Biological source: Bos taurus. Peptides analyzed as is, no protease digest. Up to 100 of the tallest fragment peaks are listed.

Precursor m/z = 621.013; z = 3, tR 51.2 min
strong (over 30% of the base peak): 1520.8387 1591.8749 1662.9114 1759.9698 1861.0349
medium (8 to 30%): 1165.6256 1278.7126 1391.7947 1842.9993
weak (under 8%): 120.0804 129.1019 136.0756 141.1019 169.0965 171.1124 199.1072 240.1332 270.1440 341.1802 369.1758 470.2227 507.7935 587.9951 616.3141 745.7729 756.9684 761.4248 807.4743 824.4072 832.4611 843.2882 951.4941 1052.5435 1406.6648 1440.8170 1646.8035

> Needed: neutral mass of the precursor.
1860.017 Da, calculated as (m/z − 1.00728) × 3.

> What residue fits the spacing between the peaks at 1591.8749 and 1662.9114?
It works out to 71.0365, which fits alanine (A) (residue mass 71.0371).

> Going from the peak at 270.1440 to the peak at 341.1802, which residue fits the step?
The residue matching the gap of 71.0362 is alanine (A), residue mass 71.0371.

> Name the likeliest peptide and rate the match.
1) TPAAEILLTPAREERPP [very high]

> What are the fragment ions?
int(PA-28) = 141.10; int(PA) = 169.10; a2 = 171.11; b2 = 199.11; int(PAA) = 240.13; b3 = 270.14; b4 = 341.18; int(PAAE) = 369.18; b5 = 470.22; y8 = 951.49; y9 = 1052.54; y10 = 1165.63; y11 = 1278.71; y12 = 1391.79; y13 = 1520.84; y14 = 1591.87; y15 = 1662.91; y16 = 1759.97

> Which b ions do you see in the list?
b2, b3, b4 and b5.

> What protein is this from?
Integral membrane protein 2C (ITM2C, A2VDN0), residues 33 to 49.

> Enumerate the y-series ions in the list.
y8, y9, y10, y11, y12, y13, y14, y15 and y16.

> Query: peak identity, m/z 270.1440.
Ion: b3. m/z: 270.1440. Corresponds to the first 3 residues (TPA), charge 1+.